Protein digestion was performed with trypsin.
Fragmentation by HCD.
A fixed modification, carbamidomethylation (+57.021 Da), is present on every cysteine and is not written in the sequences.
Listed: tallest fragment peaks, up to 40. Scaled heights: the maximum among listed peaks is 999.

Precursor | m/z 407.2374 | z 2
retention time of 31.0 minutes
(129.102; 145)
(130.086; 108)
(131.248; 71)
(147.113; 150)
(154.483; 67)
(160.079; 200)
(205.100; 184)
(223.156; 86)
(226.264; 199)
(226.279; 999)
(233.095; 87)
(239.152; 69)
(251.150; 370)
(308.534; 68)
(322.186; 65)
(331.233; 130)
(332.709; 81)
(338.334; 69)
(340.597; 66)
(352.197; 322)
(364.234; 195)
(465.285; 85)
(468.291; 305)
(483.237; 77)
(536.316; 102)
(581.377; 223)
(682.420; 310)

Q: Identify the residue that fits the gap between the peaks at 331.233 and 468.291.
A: Observed 137.058, residue mass 137.059, matched to histidine (H).

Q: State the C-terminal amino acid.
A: Lysine, written K.

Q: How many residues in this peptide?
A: 7 residues.

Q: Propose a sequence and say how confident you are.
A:
1. MTIHIAK (prob. 99%)

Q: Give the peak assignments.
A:
352.197,internal TIH
682.420,y6
468.291,y4
581.377,y5
364.234,internal IHI
205.100,a2
147.113,y1
129.102,y1-H2O
331.233,y3
130.086,y1-NH3
233.095,b2
465.285,internal TIHI
332.709,y6-H2O 2+
483.237,b4
322.186,internal HIA

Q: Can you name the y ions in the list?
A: y1, y3, y4, y5 and y6.

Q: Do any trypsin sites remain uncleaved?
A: No missed cleavages.

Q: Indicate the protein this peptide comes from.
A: Ribulose bisphosphate carboxylase/oxygenase activase, chloroplastic (P23489, Chlamydomonas reinhardtii), residues 114 to 120 (other genes whose proteins hold it: 1).

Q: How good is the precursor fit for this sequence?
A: The calculated m/z is 407.2362, so the error is +2.9 ppm.